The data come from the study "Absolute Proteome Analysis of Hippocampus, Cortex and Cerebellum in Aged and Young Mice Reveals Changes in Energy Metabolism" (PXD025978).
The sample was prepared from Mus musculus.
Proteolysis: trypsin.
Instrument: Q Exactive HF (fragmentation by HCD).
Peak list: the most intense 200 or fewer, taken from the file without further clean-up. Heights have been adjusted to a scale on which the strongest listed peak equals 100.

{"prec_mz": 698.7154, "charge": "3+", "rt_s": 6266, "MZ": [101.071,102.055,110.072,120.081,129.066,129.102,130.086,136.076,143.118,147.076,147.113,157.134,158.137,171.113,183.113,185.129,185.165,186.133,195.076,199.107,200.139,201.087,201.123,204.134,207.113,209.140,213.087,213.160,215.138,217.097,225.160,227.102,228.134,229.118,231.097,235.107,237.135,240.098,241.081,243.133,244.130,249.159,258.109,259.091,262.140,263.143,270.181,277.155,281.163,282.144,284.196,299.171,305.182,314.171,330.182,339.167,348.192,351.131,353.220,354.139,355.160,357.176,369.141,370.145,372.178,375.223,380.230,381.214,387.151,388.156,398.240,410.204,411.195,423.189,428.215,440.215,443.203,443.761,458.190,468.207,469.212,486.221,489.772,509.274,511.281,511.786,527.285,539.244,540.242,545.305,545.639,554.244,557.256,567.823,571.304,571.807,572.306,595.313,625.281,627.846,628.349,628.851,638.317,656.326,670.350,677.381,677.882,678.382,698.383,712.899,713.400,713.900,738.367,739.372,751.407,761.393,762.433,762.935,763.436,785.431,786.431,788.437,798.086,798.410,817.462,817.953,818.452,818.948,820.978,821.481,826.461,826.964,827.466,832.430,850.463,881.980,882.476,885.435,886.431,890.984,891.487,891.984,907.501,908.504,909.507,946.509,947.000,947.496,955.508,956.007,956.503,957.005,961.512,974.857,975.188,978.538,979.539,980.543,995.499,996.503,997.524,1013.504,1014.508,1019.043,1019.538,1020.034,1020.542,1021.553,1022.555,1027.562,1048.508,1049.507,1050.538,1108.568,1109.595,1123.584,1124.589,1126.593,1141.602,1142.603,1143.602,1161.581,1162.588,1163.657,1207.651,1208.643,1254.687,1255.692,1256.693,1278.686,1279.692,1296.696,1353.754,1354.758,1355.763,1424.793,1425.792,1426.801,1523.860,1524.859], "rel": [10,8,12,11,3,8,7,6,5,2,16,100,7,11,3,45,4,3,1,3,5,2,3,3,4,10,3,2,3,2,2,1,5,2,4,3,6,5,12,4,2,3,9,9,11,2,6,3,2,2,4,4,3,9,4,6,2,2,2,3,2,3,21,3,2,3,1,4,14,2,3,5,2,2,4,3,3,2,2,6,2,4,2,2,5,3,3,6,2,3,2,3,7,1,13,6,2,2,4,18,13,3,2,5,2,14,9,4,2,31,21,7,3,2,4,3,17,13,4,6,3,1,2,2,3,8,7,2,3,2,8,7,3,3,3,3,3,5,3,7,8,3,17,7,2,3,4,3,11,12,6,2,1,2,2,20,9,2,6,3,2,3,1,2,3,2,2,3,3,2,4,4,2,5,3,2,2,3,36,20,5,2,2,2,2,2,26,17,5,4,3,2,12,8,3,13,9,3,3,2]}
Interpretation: AIEEQVAVIYAGVRGYLDK, 0.99
PTMs: none | Monoisotopic mass: 2093.1157 Da | Error: +4.1 ppm | Intensity explained: 77% | Backbone bonds with an ion: 15 of 18 | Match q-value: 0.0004 | Protein: ATP synthase F(1) complex subunit alpha, mitochondrial (Atp5f1a, Q03265) | Protein positions: 480-498 | Species: Mus musculus | Precursor neutral mass: 2093.124 Da | Residues the ladder does not order: A1-I2, G12-V13, G15-Y16
Identified fragments: immonium Q 101.071 | immonium E 102.055 | int AG 129.066 | y1-H2O 129.102 | y1-NH3 130.086 | immonium Y 136.076 | int VA-CO 143.118 | y1 147.113 | a2 157.134 | a2 13C 158.137 | int VA 171.113 | b2 185.129 | int VI-CO 185.165 | b2 13C 186.133 | int QV-CO 200.139 | int LD-CO 201.123 | int YA-CO 207.113 | int VI 213.160 | int IE-CO 215.138 | int QV 228.134 | int LD 229.118 | int EE-CO 231.097 | int YA 235.107 | int EQ-H2O 240.098 | int EE-H2O 241.081 | int IE 243.133 | y2-H2O 244.130 | int IY-CO 249.159 | int EQ 258.109 | int EE 259.091 | y2 262.140 | y2 13C 263.143 | int VAV 270.181 | int IY 277.155 | int AVI 284.196 | int QVA 299.171 | b3 314.171 | int EQV-H2O 339.167 | int IYA 348.192 | int EQV 357.176 | int EEQ-H2O 369.141 | int EEQ-H2O 13C 370.145 | int IEE 372.178 | y3 375.223 | int EEQ 387.151 | int EEQ 13C 388.156 | int QVAV 398.240 | int EQVA 428.215 | int EEQV 486.221 | y9^2 489.772 | b5-NH3 554.244 | y10^2 571.304 | y10^2 13C 571.807 | y10^2 13C2 572.306 | y5 595.313 | y11^2 627.846 | y11^2 13C 628.349 | y11^2 13C2 628.851 | y12^2 677.381 | y12^2 13C 677.882 | y12^2 13C2 678.382 | y13^2 712.899 | y13^2 13C 713.400 | y13^2 13C2 713.900 | y6 751.407 | y14^2 762.433 | y14^2 13C 762.935 | y14^2 13C2 763.436 | y15-H2O^2 817.462 | y15-NH3^2 817.953 | y15-NH3^2 13C 818.452 | y15-NH3^2 13C2 818.948 | y15^2 826.461 | y15^2 13C 826.964 | y15^2 13C2 827.466 | y16-H2O^2 881.980 | y16-NH3^2 882.476 | y16^2 890.984 | y16^2 13C 891.487 | y16^2 13C2 891.984 | y8 907.501 | y8 13C 908.504 | y8 13C2 909.507 | y17-NH3^2 947.000 | y17-NH3^2 13C 947.496 | y17^2 955.508 | y17^2 13C 956.007 | y17^2 13C2 956.503 | y17^2 13C3 957.005 | y9-NH3 961.512 | y9 978.538 | y9 13C 979.539 | y9 13C2 980.543 | y10-H2O 1123.584 | y10-H2O 13C 1124.589 | y10 1141.602 | y10 13C 1142.603 | y10 13C2 1143.602 | y11 1254.687 | y11 13C 1255.692 | y11 13C2 1256.693 | y12 1353.754 | y12 13C 1354.758 | y12 13C2 1355.763 | y13 1424.793 | y13 13C 1425.792 | y13 13C2 1426.801 | y14 1523.860 | y14 13C 1524.859